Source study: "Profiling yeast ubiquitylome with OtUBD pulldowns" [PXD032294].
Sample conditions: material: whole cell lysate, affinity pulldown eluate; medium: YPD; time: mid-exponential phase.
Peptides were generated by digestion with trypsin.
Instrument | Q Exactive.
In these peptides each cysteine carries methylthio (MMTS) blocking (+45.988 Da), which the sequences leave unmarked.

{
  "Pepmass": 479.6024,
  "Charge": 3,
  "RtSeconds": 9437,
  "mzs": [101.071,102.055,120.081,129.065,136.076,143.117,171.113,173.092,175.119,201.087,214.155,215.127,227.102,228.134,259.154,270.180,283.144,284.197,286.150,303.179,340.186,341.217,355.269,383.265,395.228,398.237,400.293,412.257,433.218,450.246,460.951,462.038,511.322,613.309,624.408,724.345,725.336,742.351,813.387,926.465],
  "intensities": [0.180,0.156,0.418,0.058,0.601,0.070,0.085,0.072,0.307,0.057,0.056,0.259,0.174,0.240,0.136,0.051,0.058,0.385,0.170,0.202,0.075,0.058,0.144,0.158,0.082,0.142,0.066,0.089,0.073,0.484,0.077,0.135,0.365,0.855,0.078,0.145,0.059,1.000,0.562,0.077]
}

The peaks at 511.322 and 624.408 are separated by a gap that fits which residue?
The gap equals 113.086 and corresponds to leucine or isoleucine (L/I), which has a residue mass of 113.084.

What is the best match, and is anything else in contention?
LGIVQIAEYFQR
Chance of being right: 99%
Runners-up: none

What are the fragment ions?
y1 +R at 175.12 | y2 +Q at 303.18 | y3 +F at 450.25 | y4 +Y at 613.31 | y5 +E at 742.35 | y6 +A at 813.39 | y7 +I at 926.47 | b2 +LG at 171.11 | b3 +I at 284.20 | b4 +V at 383.27 | b5 +Q at 511.32 | b6 +I at 624.41 | y2-17 at 286.15 | y3-17 at 433.22 | y5-18 at 724.35 | a2 at 143.12 | a4 at 355.27 | AE-28 internal at 173.09 | AE internal at 201.09 | VQ internal at 228.13 | GIV internal at 270.18 | IVQ internal at 341.22 | GIVQ internal at 398.24 | VQIA internal at 412.26 | Imm-Q at 101.07 | Imm-E at 102.06 | Imm-F at 120.08 | Imm-Y at 136.08

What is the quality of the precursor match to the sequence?
Referenced to the computed m/z of 479.6014, the error is +2.1 ppm.